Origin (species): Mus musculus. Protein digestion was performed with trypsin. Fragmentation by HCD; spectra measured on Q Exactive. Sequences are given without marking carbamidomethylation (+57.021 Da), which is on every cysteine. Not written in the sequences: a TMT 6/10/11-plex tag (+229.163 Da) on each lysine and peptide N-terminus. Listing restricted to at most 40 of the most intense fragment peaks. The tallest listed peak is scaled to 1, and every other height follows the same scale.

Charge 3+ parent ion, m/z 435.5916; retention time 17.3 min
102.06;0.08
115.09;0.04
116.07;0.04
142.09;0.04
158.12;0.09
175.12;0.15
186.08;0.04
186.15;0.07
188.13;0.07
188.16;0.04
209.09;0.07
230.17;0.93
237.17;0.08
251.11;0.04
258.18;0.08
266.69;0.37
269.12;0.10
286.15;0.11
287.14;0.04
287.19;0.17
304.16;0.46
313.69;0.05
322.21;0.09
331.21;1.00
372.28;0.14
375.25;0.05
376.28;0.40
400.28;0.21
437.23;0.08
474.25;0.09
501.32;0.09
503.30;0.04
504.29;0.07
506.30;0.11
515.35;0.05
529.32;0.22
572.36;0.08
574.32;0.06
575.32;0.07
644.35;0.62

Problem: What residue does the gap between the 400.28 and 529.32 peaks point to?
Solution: Spacing 129.04 -> glutamate (E), residue mass 129.04.

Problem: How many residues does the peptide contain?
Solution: Residues: 7.

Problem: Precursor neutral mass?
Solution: The expression (m/z − 1.00728) × 3 evaluates to 1303.753 Da.

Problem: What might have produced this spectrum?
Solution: GLEDERK
Chance of being right: 0.99

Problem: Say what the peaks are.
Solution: 102.06 imm. E, 230.17 whole tag, 258.18 y(2)-NH3 2+, 266.69 y(2) 2+, 286.15 int(ER), 287.19 b(1), 322.21 y(3)-H2O 2+, 331.21 y(3) 2+, 372.28 a(2), 376.28 y(1), 400.28 b(2), 501.32 a(3), 515.35 y(2)-NH3, 529.32 b(3), 644.35 b(4)